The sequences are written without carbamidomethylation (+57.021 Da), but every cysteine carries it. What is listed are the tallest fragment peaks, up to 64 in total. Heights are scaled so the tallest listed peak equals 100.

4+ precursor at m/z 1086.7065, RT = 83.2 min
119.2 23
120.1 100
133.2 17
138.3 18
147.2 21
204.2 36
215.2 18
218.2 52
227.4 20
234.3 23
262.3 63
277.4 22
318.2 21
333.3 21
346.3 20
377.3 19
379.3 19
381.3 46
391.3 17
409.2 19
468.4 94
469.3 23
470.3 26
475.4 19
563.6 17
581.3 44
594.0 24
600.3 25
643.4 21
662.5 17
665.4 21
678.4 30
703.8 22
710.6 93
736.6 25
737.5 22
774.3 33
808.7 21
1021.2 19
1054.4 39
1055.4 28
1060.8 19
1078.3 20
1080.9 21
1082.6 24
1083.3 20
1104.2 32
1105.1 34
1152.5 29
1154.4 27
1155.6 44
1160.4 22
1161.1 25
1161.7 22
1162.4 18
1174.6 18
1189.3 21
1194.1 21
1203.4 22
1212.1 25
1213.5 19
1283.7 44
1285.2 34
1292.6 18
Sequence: TCNCETEDYGEKFDENDVITCFANFETDEVELSYAK at M+1 (prob. 0.80); else another sequence or form (prob. 0.20)
Observed mass: 4342.797 Da (M+1 peak)
Ion assignments:
imm. F 120.1
y4 468.4
y6 710.6
b2 262.3
y2 218.2
y3 381.3
y5 581.3
y11 1283.7
b17++ 1054.4
b18++ 1104.2
y10 1154.4
y4 isotope 469.3
b19++ 1160.4
y14++ 808.7
b5 665.4
y1 147.2
b10-NH3 1213.5

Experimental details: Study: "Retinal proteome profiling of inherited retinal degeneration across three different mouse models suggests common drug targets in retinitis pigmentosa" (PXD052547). The sample is from Mus musculus. The study profiles the retinal proteome of three inherited retinal degeneration mouse models (rd10, RhoP23H/WT and Rpe65 knockout) against age- and sex-matched wild-type mice to find shared disease pathways and drug targets in retinitis pigmentosa. Cohorts were raised at two institutions and measured in three facilities with data-dependent or data-independent acquisition. The runs here are P23H heterozygous retinas from one data-dependent acquisition cohort. Conditions of this sample: material: retina; genotype: RhoP23H/WT heterozygous; health: retinitis pigmentosa model (autosomal dominant). The protein sample was treated with trypsin for digestion. These are HCD spectra acquired on Orbitrap Fusion Lumos. The fragment scans are low resolution (about ±0.5 m/z).